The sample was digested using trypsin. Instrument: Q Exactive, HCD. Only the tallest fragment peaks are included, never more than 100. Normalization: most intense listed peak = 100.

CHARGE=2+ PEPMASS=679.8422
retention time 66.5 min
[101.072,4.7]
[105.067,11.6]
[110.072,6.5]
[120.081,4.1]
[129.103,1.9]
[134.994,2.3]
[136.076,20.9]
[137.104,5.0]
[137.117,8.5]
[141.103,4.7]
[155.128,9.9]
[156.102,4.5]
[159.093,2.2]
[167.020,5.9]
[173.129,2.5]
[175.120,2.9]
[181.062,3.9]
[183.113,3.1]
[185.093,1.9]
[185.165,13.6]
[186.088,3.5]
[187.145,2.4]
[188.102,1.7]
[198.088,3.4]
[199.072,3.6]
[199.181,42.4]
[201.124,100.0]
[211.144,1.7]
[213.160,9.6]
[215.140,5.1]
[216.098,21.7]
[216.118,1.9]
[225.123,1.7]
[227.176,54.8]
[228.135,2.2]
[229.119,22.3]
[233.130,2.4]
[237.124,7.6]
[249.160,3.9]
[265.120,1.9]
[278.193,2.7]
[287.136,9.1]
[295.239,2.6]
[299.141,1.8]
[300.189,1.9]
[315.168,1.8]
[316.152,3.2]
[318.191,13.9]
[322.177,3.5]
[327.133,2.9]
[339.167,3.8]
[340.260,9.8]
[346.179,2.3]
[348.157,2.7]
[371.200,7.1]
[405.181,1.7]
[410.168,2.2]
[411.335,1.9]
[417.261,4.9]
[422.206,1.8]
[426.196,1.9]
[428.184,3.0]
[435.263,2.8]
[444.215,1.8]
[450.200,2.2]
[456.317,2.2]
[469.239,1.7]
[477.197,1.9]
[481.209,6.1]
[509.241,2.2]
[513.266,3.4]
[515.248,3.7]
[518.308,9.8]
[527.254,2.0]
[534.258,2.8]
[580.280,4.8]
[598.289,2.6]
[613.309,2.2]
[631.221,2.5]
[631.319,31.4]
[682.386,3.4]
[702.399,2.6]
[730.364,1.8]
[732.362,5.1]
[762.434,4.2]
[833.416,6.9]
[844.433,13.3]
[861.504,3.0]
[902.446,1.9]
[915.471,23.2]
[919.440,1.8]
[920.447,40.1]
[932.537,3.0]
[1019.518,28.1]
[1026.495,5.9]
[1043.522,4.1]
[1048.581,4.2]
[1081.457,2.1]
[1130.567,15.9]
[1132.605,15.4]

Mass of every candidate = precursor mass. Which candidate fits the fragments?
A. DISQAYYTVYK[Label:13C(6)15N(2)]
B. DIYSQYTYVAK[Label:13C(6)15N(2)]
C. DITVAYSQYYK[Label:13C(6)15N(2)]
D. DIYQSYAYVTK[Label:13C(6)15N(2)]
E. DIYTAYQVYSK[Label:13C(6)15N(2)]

A.

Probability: 99%
Peak annotations:
* 201.12 = a2
* 915.47 = y7
* 229.12 = b2
* 136.08 = immonium Y
* 1130.57 = y9
* 318.19 = y2
* 844.43 = y6
* 155.13 = y1
* 518.31 = y4
* 287.14 = SQA internal
* 137.12 = y1-H2O
* 417.26 = y3
* 101.07 = immonium Q
* 515.25 = b5
* 513.27 = y8-H2O^2+
* 316.15 = b3
* 428.18 = YYT internal
* 450.20 = SQAY internal
* 527.25 = YYTV internal
* 426.20 = b4-H2O
* 444.22 = b4